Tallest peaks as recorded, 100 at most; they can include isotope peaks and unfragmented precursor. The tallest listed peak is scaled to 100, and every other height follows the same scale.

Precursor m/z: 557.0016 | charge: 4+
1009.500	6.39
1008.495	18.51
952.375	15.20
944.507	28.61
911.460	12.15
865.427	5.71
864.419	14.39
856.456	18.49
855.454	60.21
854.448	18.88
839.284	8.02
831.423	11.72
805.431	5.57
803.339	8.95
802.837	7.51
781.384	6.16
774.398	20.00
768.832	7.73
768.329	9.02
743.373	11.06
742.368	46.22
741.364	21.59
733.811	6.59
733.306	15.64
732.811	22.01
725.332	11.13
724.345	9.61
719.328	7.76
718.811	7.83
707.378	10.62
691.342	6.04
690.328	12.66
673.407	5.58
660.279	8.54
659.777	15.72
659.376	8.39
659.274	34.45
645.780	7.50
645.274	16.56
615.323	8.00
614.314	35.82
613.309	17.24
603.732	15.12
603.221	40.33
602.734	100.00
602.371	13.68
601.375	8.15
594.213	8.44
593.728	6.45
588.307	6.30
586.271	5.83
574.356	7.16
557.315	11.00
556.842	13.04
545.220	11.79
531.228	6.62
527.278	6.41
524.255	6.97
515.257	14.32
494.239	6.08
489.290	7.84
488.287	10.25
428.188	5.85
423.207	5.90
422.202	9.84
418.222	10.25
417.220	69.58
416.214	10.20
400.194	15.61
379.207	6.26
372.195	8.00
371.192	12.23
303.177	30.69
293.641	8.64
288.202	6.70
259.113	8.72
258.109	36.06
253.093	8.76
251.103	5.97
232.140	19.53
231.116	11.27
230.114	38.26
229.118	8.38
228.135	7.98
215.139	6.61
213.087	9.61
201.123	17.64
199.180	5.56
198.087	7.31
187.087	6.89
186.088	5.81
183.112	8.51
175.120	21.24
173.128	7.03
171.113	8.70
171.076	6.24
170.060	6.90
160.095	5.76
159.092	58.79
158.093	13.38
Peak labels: 175.120 y1 | 232.140 y2 | 303.177 y3 | 417.220 y4 | 690.328 y6 | 839.284 b8 | 952.375 b9 | 545.220 b10^2 | 602.734 b11^2 | 659.274 b12^2 | 732.811 b13^2 | 768.329 b14^2 | 158.093 y1-NH3 | 400.194 y4-NH3 | 586.271 y5-NH3 | 293.641 y5-NH3^2 | 593.728 b11-H2O^2 | 802.837 b15-H2O^2 | 803.339 b15-NH3^2 | 159.092 imm W | 160.095 imm W M+1 | 418.222 y4 M+1 | 659.777 b12^2 M+1 | 660.279 b12^2 M+2 | 733.306 b13^2 M+1 | 733.811 b13^2 M+2 | 768.832 b14^2 M+1
Matches:
  GGNHDNDELHDIFASWNAGR (very strong, 99%)
Formula: C94H133N31O33 | Intensity explained: 37% | Bond coverage: 11 of 19 | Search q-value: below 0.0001 | Order taken from the database: G1-E8, S15-W16

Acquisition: Sample species: Maribacter sp. MAR_2009_72. Conditions of this sample: strain: MAR_2009_72 (DSM 29384); material: cells; medium: HaHa_100V with 0.3 g/L casamino acids; treatment: galactose; dose: 2 g/L; time: harvest at OD600 0.25. The peptides result from digestion with trypsin. Spectra were recorded on Q Exactive HF using HCD fragmentation.